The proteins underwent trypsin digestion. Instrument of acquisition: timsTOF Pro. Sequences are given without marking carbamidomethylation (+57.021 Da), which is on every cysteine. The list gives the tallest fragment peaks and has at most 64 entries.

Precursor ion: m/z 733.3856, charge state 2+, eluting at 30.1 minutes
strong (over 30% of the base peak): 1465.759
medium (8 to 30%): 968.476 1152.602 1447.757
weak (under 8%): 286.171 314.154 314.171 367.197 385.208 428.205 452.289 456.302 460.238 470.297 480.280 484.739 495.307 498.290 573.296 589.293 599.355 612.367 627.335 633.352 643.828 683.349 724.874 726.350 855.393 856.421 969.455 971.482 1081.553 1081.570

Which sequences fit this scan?
  EALAIIEHEGVER | 0.99

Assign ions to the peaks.
589.293,y5
726.350,y6
855.393,y7
428.205,y7(2+)
968.476,y8
484.739,y8(2+)
1081.570,y9
1152.602,y10
633.352,y11(2+)
314.171,b3
385.208,b4
498.290,b5
367.197,b4-18
480.280,b5-18
286.171,a3
470.297,a5
724.874,prec-17(2+)
1465.759,prec